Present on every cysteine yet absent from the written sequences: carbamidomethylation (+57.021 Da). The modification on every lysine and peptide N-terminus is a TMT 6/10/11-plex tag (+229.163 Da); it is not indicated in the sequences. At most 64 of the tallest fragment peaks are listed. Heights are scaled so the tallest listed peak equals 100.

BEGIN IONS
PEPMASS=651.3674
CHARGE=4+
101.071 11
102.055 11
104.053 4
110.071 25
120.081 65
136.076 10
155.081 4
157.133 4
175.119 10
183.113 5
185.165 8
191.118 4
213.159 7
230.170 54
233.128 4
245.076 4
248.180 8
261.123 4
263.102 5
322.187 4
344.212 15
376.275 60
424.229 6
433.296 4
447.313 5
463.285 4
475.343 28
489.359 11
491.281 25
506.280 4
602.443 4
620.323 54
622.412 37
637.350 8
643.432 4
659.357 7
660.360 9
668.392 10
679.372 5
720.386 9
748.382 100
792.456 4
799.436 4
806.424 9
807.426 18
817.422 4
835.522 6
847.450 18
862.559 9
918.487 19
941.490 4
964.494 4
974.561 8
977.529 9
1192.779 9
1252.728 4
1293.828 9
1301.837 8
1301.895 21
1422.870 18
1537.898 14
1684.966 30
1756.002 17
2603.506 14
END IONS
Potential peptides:
* NFEQVAFDETKNVFVK, probability 99%
Modified residues: only the fixed ones
Chemical formula: C112[13C]12H191N24[15N]3O33
Monoisotopic mass: 2601.4411 Da
Share of listed intensity explained: 68%
Bonds covered: 15 of 15
Protein's organism: Homo sapiens
Precursor neutral mass: 2601.440 Da
Order not fixed by the main ion series: none
Labelled peaks: 376.275 [y1 +K], 475.343 [y2 +V], 622.412 [y3 +F], 835.522 [y5 +NV], 1192.779 [y6 +K], 1293.828 [y7 +T], 1422.870 [y8 +E], 1537.898 [y9 +D], 1684.966 [y10 +F], 1756.002 [y11 +A], 344.212 [b1 +N], 491.281 [b2 +F], 620.323 [b3 +E], 748.382 [b4 +Q], 847.450 [b5 +V], 918.487 [b6 +A], 941.490 [b12++], 463.285 [a2], 720.386 [a4], 245.076 [int DE], 263.102 [int FD], 101.071 [Imm-Q], 102.055 [Imm-E], 120.081 [Imm-F], 230.170 [cleaved tag]

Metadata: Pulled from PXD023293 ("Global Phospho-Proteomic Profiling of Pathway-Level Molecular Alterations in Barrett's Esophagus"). Species of origin: Homo sapiens. The digesting enzyme was trypsin. What were the spectra measured on? Q Exactive HF-X. Processing: isotope clusters collapsed and converted to charge 1; other peaks left as measured.